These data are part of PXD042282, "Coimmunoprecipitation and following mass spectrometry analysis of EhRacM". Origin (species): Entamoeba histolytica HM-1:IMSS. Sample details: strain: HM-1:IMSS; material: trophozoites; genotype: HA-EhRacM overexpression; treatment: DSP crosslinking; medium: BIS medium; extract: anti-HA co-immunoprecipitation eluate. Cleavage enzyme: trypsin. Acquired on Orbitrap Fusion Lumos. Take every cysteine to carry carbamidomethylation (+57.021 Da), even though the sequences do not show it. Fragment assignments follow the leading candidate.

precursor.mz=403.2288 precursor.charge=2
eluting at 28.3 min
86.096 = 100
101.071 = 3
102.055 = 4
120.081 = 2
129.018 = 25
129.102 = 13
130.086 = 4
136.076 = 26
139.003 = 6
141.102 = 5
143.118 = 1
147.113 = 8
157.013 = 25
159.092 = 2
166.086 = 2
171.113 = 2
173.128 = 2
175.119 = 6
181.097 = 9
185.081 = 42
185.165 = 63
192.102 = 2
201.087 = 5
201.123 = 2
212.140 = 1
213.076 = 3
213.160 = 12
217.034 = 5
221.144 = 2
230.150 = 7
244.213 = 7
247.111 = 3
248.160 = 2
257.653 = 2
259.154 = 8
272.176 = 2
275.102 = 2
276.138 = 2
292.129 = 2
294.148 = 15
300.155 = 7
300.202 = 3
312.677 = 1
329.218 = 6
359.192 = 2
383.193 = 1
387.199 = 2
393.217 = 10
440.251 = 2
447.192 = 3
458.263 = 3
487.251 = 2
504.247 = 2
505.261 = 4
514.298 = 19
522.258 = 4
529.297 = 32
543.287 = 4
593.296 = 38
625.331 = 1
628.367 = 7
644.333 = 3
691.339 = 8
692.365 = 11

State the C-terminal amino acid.
Lysine, written K.

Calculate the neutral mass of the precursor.
804.443 Da. Working: subtract the proton mass 1.00728 from the m/z, then multiply by 2.

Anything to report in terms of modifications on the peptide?
Yes (oxidation on M6).

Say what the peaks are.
{"147.11": "y1", "294.15": "y2", "393.22": "y3", "522.26": "y4", "593.30": "y5", "692.37": "y6", "213.16": "b2", "129.10": "y1-H2O", "130.09": "y1-NH3", "230.15": "y2-CH4SO", "276.14": "y2-H2O", "329.22": "y3-CH4SO", "458.26": "y4-CH4SO", "504.25": "y4-H2O", "529.30": "y5-CH4SO", "628.37": "y6-CH4SO", "185.17": "a2", "143.12": "internal VA-CO", "171.11": "internal VA", "201.09": "internal AE", "247.11": "internal VM(ox)", "300.16": "internal VAE", "447.19": "internal AEVM(ox)", "86.10": "imm(L/I)", "102.06": "imm(E)"}

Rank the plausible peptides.
LVAEVM(ox)K
Probability: 99%

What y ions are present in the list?
y1, y2, y3, y4, y5 and y6.

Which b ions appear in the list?
b2.

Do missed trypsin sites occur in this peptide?
No site was missed.

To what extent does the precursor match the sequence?
Calculated m/z 403.2280 implies an error of +1.9 ppm.